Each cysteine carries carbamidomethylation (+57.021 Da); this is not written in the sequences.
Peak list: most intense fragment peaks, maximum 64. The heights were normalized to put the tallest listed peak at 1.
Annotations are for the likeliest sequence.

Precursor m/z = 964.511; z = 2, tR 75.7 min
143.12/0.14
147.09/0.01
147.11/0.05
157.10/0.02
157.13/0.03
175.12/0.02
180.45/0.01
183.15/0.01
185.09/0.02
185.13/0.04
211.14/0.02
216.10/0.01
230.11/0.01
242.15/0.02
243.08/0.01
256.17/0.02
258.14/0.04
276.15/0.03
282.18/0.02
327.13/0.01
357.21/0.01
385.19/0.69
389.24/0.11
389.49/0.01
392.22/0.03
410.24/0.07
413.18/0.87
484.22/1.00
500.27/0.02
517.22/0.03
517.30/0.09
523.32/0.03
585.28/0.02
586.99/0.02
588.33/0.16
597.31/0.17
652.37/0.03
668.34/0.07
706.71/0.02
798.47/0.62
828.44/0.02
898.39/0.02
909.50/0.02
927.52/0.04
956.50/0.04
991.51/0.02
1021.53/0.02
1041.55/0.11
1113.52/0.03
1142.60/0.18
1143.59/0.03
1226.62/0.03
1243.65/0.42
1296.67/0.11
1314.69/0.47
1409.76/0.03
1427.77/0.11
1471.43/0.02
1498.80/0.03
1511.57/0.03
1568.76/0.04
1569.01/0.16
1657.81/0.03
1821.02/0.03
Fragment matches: 147.11 (y1 +K); 276.15 (y2 +E); 389.24 (y3 +L); 517.30 (y4 +Q); 588.33 (y5 +A); 798.47 (y7 +PL); 927.52 (y8 +E); 1041.55 (y9 +N); 1142.60 (y10 +T); 1243.65 (y11 +T); 1314.69 (y12 +A); 1427.77 (y13 +L); 1498.80 (y14 +A); 258.14 (y2-H2O); 500.27 (y4-NH3); 909.50 (y8-H2O); 1226.62 (y11-NH3); 1296.67 (y12-H2O); 1409.76 (y13-H2O); 243.08 (b2-NH3); 413.18 (b4-NH3); 484.22 (b5-NH3); 597.31 (b6-NH3); 668.34 (b7-NH3); 1113.52 (b11-NH3); 157.13 (internal IA-CO); 183.15 (internal PL-CO); 185.13 (internal IA); 211.14 (internal PL); 216.10 (internal TN); 242.15 (internal QL); 256.17 (internal ALA); 282.18 (internal PLA); 357.21 (internal ALAT); 410.24 (internal PLAQ); 523.32 (internal PLAQL); 652.37 (internal PLAQLE)
Candidates, best first:
* QMGIALATTNEPLAQLEK (confidence 0.99)
Molecular formula: C83H142N22O28S
Matched intensity: 77%
Measured neutral mass: 1927.007 Da
Order not fixed by the main ion series: Q1-I4, P12-L13

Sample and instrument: Organism of origin: Schistosoma mansoni. Conditions of this sample: material: esophageal fragment; time: adult, 45 days after mouse infection. The enzyme used for digestion was trypsin.